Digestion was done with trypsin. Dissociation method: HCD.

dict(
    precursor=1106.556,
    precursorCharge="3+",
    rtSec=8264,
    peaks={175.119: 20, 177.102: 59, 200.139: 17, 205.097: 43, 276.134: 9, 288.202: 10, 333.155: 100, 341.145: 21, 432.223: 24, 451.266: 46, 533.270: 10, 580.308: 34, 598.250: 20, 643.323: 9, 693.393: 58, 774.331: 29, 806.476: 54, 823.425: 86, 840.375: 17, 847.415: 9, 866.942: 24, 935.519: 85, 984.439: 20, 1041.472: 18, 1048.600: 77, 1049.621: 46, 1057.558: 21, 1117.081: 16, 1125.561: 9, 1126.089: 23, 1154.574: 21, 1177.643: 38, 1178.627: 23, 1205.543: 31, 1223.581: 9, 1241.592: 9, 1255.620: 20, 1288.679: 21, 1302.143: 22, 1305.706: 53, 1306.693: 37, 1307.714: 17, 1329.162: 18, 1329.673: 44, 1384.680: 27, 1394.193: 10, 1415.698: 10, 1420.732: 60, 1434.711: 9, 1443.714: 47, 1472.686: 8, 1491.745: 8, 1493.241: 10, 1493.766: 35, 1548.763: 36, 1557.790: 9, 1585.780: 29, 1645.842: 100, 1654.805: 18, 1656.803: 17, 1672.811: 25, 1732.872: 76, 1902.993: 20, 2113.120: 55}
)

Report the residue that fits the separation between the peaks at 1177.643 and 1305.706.
Peak-to-peak difference 128.063; matches glutamine (Q), residue mass 128.059.

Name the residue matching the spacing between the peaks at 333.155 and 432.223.
Between the peaks lies a gap of 99.068, matching valine (V), for which the residue mass is 99.068.

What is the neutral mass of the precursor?
From (m/z − 1.00728) × 3 we get 3316.646 Da.

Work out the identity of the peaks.
1645.842 (y14), 333.155 (b3), 823.425 (y14^2), 935.519 (y7), 1048.600 (y8), 1732.872 (y15), 1420.732 (y11), 177.102 (a2), 693.393 (y5), 2113.120 (y19), 806.476 (y6), 1305.706 (y10), 1443.714 (y25^2), 451.266 (y3), 1329.673 (y23^2+i), 205.097 (b2), 1177.643 (y9), 580.308 (y4), 1205.543 (b10), 1585.780 (b14), 1384.680 (y24-NH3^2), 1672.811 (b15), 866.942 (y15^2), 432.223 (b4), 341.145 (internal PGAD), 1288.679 (y10-NH3), 598.250 (internal PGADQE), 1902.993 (y17), 1255.620 (y22^2), 175.119 (y1), 1654.805 (b15-H2O), 1329.162 (y23^2), 1117.081 (y20-NH3^2), 1493.241 (y26^2), 533.270 (b5), 288.202 (y2), 643.323 (b6-H2O), 276.134 (internal FQ), 1557.790 (a14), 1434.711 (y25-H2O^2), 1472.686 (b13)

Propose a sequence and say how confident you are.
GFQVTQFMEHPLGISPGADQELEILEYLR
ID confidence: very high

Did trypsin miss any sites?
No.

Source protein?
Pilus assembly protein PilM (B9G79_10940, A0A1Z3N9A0, Bdellovibrio bacteriovorus), residues 24 to 52.